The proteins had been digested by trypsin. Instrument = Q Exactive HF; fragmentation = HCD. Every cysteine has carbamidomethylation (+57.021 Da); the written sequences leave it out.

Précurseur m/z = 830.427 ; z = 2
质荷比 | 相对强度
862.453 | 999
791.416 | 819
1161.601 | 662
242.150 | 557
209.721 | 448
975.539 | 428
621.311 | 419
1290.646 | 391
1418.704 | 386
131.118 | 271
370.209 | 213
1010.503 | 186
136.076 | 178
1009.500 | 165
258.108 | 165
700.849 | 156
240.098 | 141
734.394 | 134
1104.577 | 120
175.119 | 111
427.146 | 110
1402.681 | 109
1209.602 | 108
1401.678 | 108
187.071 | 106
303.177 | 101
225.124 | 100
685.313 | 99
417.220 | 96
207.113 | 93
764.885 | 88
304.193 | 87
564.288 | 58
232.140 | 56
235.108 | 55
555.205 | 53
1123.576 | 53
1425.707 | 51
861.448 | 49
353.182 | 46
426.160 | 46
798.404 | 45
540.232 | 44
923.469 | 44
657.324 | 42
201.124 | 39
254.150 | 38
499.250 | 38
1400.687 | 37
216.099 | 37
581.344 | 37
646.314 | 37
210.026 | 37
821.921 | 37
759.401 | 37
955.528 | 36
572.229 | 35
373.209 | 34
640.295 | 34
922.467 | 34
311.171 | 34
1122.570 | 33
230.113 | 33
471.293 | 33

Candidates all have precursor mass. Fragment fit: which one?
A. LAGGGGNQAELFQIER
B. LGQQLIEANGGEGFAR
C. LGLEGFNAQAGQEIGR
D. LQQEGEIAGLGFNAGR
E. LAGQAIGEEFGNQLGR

D, that is, LQQEGEIAGLGFNAGR.

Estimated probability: 0.99
Matched peaks:
175.119 → y1
187.071 → int EG
225.124 → b2-NH3
230.113 → int QE-CO
232.140 → y2
240.098 → int QE-H2O
242.150 → b2
258.108 → int QE
303.177 → y3
353.182 → b3-NH3
370.209 → b3
417.220 → y4
499.250 → b4
564.288 → y5
621.311 → y6
657.324 → a6
685.313 → b6
700.849 → y14-H2O++
734.394 → y7
764.885 → y15-H2O++
791.416 → y8
798.404 → b7
862.453 → y9
975.539 → y10
1104.577 → y11
1161.601 → y12
1290.646 → y13
1400.687 → y14-H2O
1401.678 → y14-NH3
1402.681 → y14-NH3 13C
1418.704 → y14